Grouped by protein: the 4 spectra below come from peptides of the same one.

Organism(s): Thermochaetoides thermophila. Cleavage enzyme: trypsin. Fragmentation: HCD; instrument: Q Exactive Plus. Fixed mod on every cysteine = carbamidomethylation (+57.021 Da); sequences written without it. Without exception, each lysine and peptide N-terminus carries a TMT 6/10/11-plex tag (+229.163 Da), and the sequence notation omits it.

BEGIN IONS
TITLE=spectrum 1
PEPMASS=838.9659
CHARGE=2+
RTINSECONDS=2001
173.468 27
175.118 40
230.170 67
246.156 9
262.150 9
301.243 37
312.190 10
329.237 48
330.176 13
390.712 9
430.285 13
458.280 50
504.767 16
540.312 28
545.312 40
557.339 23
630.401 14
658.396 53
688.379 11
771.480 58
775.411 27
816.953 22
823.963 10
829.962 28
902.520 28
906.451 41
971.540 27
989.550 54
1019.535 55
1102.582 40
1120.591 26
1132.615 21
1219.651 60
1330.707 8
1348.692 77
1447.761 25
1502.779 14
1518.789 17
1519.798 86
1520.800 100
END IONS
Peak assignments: y12 (1348.69); whole tag (230.17); y11 (1219.65); b5 (771.48); y9 (1019.54); b7 (989.55); b4 (658.40); b2 (458.28); b1 (329.24); y8 (906.45); b3 (545.31); y1 (175.12); b8-H2O (1102.58); a1 (301.24); y5-NH3 (540.31); parent-H2O^2 (829.96); b6 (902.52); y7 (775.41); b7-H2O (971.54); b8 (1120.59); y5 (557.34); y10 (1132.62); a4 (630.40); y3-NH3 (330.18); a2 (430.29); y6 (688.38); internal-PLT (312.19); y2 (246.16)
First choice: VESILMSMPLTAR
Posterior probability: 99%

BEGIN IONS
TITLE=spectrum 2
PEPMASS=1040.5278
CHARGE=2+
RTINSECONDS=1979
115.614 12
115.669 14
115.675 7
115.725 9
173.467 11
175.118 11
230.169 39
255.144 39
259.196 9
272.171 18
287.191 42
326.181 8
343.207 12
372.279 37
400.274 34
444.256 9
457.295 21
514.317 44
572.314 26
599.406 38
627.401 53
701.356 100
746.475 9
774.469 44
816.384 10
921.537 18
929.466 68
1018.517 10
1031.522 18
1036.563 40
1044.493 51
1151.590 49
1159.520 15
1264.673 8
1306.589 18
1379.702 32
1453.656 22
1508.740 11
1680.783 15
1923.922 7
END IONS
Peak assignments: y6 (701.36); y8 (929.47); b5 (627.40); y9 (1044.49); b9 (1151.59); b6 (774.47); b4 (514.32); b1 (287.19); b8 (1036.56); whole tag (230.17); y2-NH3 (255.14); a5 (599.41); a2 (372.28); b2 (400.27); b11 (1379.70); y5 (572.31); y12 (1453.66); b3 (457.30); y2 (272.17); b7 (921.54); parent-H2O^2 (1031.52); y11 (1306.59); y10 (1159.52); y15 (1680.78); y3 (343.21); b12 (1508.74); y1 (175.12); y7 (816.38); a1 (259.20); y4 (444.26); a6 (746.48); b10 (1264.67); y3-NH3 (326.18)
First choice: GIGGIFFDDLDEQTAPR
Posterior probability: 99%

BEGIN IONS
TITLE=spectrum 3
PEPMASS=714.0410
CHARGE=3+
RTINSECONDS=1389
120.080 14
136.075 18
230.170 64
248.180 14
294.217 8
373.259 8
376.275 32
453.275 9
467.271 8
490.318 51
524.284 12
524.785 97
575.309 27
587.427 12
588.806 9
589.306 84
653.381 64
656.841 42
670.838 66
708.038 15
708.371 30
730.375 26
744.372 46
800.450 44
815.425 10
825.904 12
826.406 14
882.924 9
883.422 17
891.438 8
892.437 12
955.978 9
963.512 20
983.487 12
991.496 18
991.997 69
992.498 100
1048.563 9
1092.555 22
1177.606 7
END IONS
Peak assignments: b4^2 (524.79); b5^2 (589.31); b6^2 (670.84); whole tag (230.17); y3 (653.38); y2 (490.32); b7^2 (744.37); y4 (800.45); y1 (376.28); parent-NH3^3 (708.37); y6 (1092.56); y5 (963.51); immonium Y (136.08); b9^2+i (883.42); parent-H2O^3 (708.04); immonium F (120.08); b8^2+i (826.41); b8^2 (825.90); b1 (587.43); b4 (1048.56); b9^2 (882.92); b1^2 (294.22); b3^2 (467.27); b5 (1177.61)
First choice: KWCDEYFYNK
Posterior probability: 99%

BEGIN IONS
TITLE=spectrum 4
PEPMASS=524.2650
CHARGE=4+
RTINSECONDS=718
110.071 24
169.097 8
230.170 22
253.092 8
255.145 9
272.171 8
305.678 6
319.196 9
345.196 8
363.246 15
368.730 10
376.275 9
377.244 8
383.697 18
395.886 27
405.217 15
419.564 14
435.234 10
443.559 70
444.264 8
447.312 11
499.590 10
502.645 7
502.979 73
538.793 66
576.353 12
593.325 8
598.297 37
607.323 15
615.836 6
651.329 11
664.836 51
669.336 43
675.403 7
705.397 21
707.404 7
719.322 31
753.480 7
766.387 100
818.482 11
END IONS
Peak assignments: y6 (766.39); b7^3 (443.56); b5^2 (538.79); b7^2 (664.84); y5 (669.34); y4 (598.30); b4 (719.32); immonium H (110.07); whole tag (230.17); y6^2 (383.70); b6^3 (405.22); b6^2 (607.32); b9^3 (499.59); y3 (435.23); y2-NH3 (255.15); b1 (345.20); b2 (444.26); y2 (272.17); internal-HD (253.09); internal-PA (169.10); internal-KHDP (707.40)
First choice: DVCDKHDPAYYPR
Posterior probability: 99%

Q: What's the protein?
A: coproporphyrinogen oxidase (CTHT_0005000, G0RY10, Chaetomium thermophilum).

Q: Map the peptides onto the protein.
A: DVCDKHDPAYYPR (184-196), KWCDEYFYNK (199-208), GIGGIFFDDLDEQTAPR (215-231), VESILMSMPLTAR (298-310).

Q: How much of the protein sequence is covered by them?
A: 16%, that is 53 of 337 residues.